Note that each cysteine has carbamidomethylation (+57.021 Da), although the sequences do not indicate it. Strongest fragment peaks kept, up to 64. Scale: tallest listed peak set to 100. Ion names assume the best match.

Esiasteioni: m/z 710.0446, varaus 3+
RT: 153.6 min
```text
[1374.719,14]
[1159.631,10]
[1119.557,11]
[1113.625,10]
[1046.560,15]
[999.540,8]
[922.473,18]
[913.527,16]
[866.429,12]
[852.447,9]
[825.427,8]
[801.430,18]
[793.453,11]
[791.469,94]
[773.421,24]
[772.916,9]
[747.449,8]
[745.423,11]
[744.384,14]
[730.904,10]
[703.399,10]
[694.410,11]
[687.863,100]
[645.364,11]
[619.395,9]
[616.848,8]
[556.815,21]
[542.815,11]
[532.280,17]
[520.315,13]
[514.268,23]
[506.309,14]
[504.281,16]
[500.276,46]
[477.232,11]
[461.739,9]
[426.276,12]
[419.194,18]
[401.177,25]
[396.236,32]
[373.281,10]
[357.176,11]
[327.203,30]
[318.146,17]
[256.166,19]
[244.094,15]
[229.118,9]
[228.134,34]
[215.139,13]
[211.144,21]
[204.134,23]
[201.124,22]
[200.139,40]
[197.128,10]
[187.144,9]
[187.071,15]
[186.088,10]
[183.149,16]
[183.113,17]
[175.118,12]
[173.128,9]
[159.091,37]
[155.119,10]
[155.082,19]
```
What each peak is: 204.134 = y2 | 1046.560 = y9 | 1159.631 = y10 | 228.134 = b2 | 327.203 = b3 | 426.276 = b4 | 913.527 = y8-H2O | 200.139 = a2 | 159.091 = immonium W
ID: NLVVVGGGDSALDWTLDLVGK (prob. 0.90)
Chemical formula: C95H154N24O31
Precursor error: -4.3 ppm
Share of listed intensity explained: 19%
Protein match: Ferredoxin--NADP reductase 2 (Rmet_2452, Q1LKJ7)
Measured neutral mass: 2127.112 Da
Apparently also in the isolation window: AALLHIQHDLFDLGGELSIPGYTLLK, 4+, precursor 709.39. Ions: 256.166 = b3 | 373.281 = y3 | 506.309 = b5 | 619.395 = b6 | 694.410 = y6 | 747.449 = b7 | 791.469 = y7 | 999.540 = b9 | 1374.719 = b12

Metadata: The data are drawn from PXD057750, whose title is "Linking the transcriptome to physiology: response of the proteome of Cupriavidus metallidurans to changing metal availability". Taxon: Cupriavidus metallidurans CH34. Recorded for this sample: medium: Tris-buffered mineral salt medium with sodium gluconate. The proteins underwent trypsin digestion. Spectra were acquired by HCD fragmentation; the instrument was Orbitrap Exploris 480.